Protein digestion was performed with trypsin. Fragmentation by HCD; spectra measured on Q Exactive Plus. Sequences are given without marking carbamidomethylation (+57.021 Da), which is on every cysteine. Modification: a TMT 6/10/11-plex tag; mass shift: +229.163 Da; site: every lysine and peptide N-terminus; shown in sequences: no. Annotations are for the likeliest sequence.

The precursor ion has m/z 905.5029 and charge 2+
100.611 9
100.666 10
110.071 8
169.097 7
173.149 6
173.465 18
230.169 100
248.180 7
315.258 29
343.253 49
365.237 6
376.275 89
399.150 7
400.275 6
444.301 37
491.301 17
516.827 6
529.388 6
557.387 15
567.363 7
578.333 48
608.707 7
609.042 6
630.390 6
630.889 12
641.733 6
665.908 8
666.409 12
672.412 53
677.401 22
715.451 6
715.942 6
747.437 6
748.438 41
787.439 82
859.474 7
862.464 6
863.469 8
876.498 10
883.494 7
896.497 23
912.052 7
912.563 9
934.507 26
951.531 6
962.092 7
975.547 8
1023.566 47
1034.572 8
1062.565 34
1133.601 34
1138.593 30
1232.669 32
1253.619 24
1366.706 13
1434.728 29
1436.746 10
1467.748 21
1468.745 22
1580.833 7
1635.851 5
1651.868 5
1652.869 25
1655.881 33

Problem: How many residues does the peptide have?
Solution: 12 residues in total.

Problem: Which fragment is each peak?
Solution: {"230.169": "tag ion", "376.275": "y1", "787.439": "b5", "672.412": "b4", "343.253": "b1", "578.333": "y3", "1023.566": "y7", "748.438": "y5", "444.301": "b2", "1133.601": "b8", "1062.565": "b7", "1232.669": "b9", "1138.593": "y8", "315.258": "a1", "1434.728": "b11", "934.507": "b6", "1253.619": "y9", "896.497": "precursor-H2O++", "1468.745": "y11 isotope", "677.401": "y4", "1467.748": "y11", "491.301": "y2", "557.387": "b3", "1366.706": "y10", "876.498": "y6", "1034.572": "a7", "859.474": "y6-NH3", "529.388": "a3"}

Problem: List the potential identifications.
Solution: {"LTIDDFQAVSDK": 0.99}

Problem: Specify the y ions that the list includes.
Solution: y1, y2, y3, y4, y5, y6, y7, y8, y9, y10 and y11.

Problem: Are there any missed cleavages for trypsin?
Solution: None present.

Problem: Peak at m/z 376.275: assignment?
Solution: m/z 376.275 = y1; the last residue (K), charge 1+.